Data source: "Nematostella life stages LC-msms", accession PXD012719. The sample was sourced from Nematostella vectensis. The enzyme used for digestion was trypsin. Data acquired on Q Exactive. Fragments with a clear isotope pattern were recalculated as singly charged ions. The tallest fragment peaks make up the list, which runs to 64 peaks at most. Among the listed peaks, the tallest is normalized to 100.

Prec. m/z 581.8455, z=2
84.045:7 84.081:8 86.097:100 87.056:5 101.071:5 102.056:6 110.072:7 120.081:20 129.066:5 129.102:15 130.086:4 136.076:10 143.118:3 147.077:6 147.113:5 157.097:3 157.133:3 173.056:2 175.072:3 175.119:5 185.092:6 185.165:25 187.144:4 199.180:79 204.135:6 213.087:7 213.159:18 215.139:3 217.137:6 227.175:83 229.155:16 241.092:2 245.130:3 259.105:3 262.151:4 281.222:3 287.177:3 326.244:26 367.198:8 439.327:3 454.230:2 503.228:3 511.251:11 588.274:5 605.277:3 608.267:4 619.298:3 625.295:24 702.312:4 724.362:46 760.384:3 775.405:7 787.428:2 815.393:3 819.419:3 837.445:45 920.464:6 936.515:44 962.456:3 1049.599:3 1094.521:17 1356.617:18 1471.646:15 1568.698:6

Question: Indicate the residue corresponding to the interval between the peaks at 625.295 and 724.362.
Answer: Gap of 99.067 observed, consistent with residue mass 99.068 for valine (V).

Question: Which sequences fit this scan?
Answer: LLVIVNGSYGK, 99%

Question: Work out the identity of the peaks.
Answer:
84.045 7 ?
84.081 8 imm(K-NH3)
86.097 100 imm(L/I)
87.056 5 imm(N)
101.071 5 ?
102.056 6 ?
110.072 7 ?
120.081 20 ?
129.066 5 ?
129.102 15 y1-H2O
130.086 4 y1-NH3
136.076 10 imm(Y)
143.118 3 ?
147.077 6 ?
147.113 5 y1
157.097 3 ?
157.133 3 ?
173.056 2 ?
175.072 3 ?
175.119 5 ?
185.092 6 ?
185.165 25 int(LV-CO)
187.144 4 ?
199.180 79 a2
204.135 6 y2
213.087 7 ?
213.159 18 int(LV)
215.139 3 ?
217.137 6 ?
227.175 83 b2
229.155 16 ?
241.092 2 int(NGS-H2O)
245.130 3 ?
259.105 3 int(NGS)
262.151 4 ?
281.222 3 ?
287.177 3 ?
326.244 26 b3
367.198 8 y3
439.327 3 b4
454.230 2 y4
503.228 3 ?
511.251 11 y5
588.274 5 ?
605.277 3 ?
608.267 4 y6-NH3
619.298 3 ?
625.295 24 y6
702.312 4 ?
724.362 46 y7
760.384 3 ?
775.405 7 ?
787.428 2 ?
815.393 3 ?
819.419 3 ?
837.445 45 y8
920.464 6 ?
936.515 44 y9
962.456 3 ?
1049.599 3 y10
1094.521 17 ?
1356.617 18 ?
1471.646 15 ?
1568.698 6 ?

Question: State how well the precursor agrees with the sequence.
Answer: A theoretical m/z of 581.8452 puts the error at +0.6 ppm.